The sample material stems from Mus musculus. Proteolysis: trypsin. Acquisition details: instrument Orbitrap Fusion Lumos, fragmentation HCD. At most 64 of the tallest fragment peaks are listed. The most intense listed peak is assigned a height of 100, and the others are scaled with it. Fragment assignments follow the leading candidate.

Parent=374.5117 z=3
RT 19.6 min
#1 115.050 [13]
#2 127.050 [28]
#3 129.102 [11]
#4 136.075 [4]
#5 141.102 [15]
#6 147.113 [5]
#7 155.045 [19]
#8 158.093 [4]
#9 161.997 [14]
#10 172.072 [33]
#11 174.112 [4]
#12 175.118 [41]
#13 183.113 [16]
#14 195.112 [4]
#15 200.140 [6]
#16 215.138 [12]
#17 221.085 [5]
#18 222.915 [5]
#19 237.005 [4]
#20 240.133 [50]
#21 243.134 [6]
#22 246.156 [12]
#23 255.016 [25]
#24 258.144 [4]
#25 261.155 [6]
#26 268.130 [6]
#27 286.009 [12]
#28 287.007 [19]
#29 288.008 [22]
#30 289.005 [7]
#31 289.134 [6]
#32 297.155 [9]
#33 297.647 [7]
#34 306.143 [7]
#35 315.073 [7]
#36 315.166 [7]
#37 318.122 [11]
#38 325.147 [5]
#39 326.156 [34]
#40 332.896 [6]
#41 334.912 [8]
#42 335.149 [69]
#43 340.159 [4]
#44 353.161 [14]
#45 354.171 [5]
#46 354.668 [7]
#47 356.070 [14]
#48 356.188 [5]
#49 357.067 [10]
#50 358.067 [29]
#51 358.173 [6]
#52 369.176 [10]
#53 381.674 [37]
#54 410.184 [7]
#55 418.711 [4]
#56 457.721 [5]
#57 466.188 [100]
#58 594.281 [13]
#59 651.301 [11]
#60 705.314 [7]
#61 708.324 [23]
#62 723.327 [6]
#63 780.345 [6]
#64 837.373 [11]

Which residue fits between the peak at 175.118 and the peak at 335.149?
gap=160.031; residue=cysteine (C) with carbamidomethylation; residue mass=160.031

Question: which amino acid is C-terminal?
The residue is arginine (R).

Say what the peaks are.
155.045 b2-NH3+; 158.093 y1-NH3+; 172.072 b2+; 175.118 y1+; 268.130 b3-NH3+; 318.122 y2-NH3+; 335.149 y2+; 354.668 y4++; 410.184 y5-H2O++; 466.188 y3+; 708.324 y4+; 837.373 y5+

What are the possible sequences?
1. GNLEK[GG]MC[Carbamidomethyl]R - 99%